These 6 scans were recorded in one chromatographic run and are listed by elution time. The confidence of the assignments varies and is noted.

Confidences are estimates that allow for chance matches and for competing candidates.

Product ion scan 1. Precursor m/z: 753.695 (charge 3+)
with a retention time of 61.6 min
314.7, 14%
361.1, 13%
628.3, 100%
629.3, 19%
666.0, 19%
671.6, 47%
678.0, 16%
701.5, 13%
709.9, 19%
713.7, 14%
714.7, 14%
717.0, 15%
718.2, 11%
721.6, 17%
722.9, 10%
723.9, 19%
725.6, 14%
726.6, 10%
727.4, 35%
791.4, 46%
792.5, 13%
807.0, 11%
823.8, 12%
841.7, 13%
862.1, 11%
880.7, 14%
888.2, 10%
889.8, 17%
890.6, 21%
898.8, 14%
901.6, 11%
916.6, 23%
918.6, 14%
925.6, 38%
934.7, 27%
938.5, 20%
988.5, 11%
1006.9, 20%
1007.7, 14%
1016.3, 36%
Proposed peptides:
- DLYANT(+27.99)VLSGGTTM(+15.99)YPGIADR	very weak
- DLYANT(+27.99)VLSGGTTM(+15.99)YPGLADR	very weak
- (+27.99)-DLYANTVLSGGTTM(+15.99)YPGIADR	very weak
- DLYANTVLS(+27.99)GGTTM(+15.99)YPGIADR	very weak
Peak labels (first sequence): 361.1 (y3), 628.3 (y6), 314.7 (y6++), 791.4 (y7), 938.5 (y8), 671.6 (y13++), 934.7 (y18++), 1016.3 (y19++), 918.6 (b8), 925.6 (y18-H2O++), 988.5 (b9-NH3), 629.3 (y6 iso1), 792.5 (y7 iso1)

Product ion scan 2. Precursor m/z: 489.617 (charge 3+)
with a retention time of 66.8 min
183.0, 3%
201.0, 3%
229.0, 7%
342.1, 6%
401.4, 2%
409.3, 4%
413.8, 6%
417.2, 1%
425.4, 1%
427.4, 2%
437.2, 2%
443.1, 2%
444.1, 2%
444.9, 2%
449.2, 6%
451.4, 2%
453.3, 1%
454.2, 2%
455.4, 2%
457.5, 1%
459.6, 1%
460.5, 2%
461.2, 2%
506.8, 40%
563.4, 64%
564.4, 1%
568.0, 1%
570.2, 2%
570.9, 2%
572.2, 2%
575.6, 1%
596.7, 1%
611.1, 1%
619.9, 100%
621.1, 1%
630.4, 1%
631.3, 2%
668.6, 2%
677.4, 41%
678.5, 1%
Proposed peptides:
- IDILDS(+27.99)ALLRPGR	very weak
Peak labels: 449.2 (y8++), 506.8 (y9++), 563.4 (y10++), 619.9 (y11++), 413.8 (y11+++), 677.4 (y12++), 229.0 (b2), 342.1 (b3), 455.4 (b4), 570.2 (b5), 201.0 (a2)

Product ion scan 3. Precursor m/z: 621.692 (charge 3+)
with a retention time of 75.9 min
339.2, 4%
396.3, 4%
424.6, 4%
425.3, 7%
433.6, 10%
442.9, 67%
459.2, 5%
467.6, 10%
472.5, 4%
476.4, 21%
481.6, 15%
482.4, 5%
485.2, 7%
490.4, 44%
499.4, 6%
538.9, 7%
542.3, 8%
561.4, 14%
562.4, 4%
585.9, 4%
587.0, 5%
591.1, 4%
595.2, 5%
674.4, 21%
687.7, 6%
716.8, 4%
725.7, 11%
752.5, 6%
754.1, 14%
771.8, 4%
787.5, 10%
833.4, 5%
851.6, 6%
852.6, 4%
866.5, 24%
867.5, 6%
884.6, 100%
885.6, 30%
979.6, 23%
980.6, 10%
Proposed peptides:
- KEGGLGPLNIPLLADVT(+27.99)K	strong
Calculated monoisotopic mass: 1862.0513 Da
Peak labels: 561.4 (y5), 674.4 (y6), 787.5 (y7), 884.6 (y8), 442.9 (y8++), 499.4 (y9++), 485.2 (b5), 542.3 (b6), 752.5 (b8), 866.5 (b9), 433.6 (b9++), 979.6 (b10), 538.9 (b11++), 687.7 (b14++), 481.6 (b10-H2O++), 490.4 (b10++ or y4), 562.4 (y5 iso1), 885.6 (y8 iso1), 980.6 (b10 iso1)

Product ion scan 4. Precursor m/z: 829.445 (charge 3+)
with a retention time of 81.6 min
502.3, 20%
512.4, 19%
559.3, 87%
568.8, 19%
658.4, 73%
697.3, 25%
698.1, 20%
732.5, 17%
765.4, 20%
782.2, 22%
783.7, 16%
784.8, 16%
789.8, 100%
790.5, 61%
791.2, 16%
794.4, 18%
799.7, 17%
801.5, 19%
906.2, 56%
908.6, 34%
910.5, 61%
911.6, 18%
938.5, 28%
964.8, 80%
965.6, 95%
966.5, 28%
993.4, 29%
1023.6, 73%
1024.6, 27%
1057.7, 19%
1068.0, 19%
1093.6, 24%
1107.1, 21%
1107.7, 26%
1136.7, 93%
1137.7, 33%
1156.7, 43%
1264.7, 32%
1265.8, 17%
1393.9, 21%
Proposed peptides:
- (+27.99)-LLREELQLLQEQGSYVGEVVR	moderate
Peak labels: 502.3 (y4), 559.3 (y5), 658.4 (y6), 908.6 (y8), 965.6 (y9), 1093.6 (y10), 732.5 (y13++), 910.5 (b7), 1023.6 (b8), 1136.7 (b9), 568.8 (b9++), 1264.7 (b10), 1393.9 (b11), 697.3 (b11++), 789.8 (b13++), 964.8 (b16++), 993.4 (b17++), 1057.7 (b18++), 1107.1 (b19++), 1156.7 (b20++), 765.4 (b6-NH3), 906.2 (b15-H2O++), 512.4 (b8++ or a4), 911.6 (b7 iso1), 966.5 (y9 iso1), 1024.6 (b8 iso1), 1137.7 (b9 iso1), 1265.8 (b10 iso1)

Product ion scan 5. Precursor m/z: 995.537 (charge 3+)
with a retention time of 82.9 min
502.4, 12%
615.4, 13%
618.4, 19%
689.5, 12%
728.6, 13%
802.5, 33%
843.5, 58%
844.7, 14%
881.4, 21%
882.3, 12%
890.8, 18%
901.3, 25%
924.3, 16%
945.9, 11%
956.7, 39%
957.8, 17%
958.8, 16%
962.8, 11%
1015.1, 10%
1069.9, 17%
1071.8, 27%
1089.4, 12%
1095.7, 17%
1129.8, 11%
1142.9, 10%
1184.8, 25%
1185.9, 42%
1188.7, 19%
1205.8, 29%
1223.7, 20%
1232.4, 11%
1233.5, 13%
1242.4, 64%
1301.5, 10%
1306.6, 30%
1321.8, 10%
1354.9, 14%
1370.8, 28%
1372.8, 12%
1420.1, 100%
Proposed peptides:
- AHVTLGC(+57.02)AADVQPVQT(-18.01)GLDLLDILQQVK	weak
- AHVTLGC(+57.02)AAD(-18.01)VQPVQTGLDLLDILQQVK	very weak
- AHVT(-18.01)LGC(+57.02)AADVQPVQTGLDLLDILQQVK	very weak
Same sequence; the site is what is uncertain.
Peak labels (first sequence): 502.4 (y4), 615.4 (y5), 728.6 (y6), 843.5 (y7), 956.7 (y8), 1069.9 (y9), 1184.8 (y10), 1354.9 (y12), 945.9 (y17++), 1232.4 (y23++), 1095.7 (b11), 1223.7 (b12), 901.3 (b18++), 1015.1 (b20++), 1071.8 (b21++), 1185.9 (b23++), 1242.4 (b24++), 1306.6 (b25++), 1420.1 (b27++), 1205.8 (b12-H2O), 1233.5 (b24-H2O++), 957.8 (y8 iso1)

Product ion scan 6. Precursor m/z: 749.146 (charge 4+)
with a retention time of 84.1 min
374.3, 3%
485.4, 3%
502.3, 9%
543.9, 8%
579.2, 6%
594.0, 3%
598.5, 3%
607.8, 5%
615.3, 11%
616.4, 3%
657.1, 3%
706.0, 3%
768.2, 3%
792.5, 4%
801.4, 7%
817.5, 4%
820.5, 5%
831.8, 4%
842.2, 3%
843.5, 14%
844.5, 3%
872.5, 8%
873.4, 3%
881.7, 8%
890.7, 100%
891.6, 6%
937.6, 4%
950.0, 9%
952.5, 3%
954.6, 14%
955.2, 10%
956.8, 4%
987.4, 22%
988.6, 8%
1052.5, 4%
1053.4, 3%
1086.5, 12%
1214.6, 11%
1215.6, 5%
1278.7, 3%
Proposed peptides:
- AHVTLGC(+47.98)AADVQPVQTGLDLLDILQQVK	moderate
Peak labels: 374.3 (y3), 502.3 (y4), 615.3 (y5), 843.5 (y7), 956.8 (y8), 792.5 (y14++), 842.2 (y15++), 890.7 (y16++), 579.2 (b6), 801.4 (b8), 872.5 (b9), 987.4 (b10), 1086.5 (b11), 543.9 (b11++), 1214.6 (b12), 607.8 (b12++), 706.0 (b14++), 820.5 (b16++), 598.5 (y5-NH3), 881.7 (y16-H2O++), 616.4 (y5 iso1), 844.5 (y7 iso1), 873.4 (b9 iso1), 1215.6 (b12 iso1)

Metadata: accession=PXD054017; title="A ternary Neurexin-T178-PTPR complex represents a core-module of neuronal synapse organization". Species listed for the study: Mus musculus and Rattus norvegicus. Sample details: material: brain membrane fraction; treatment: affinity purification with anti-NRX1-3; method: Orbitrap Elite, CID top10. The enzyme used for digestion was trypsin. Acquired with CID fragmentation. Expect fragment mass errors of up to 0.5 m/z.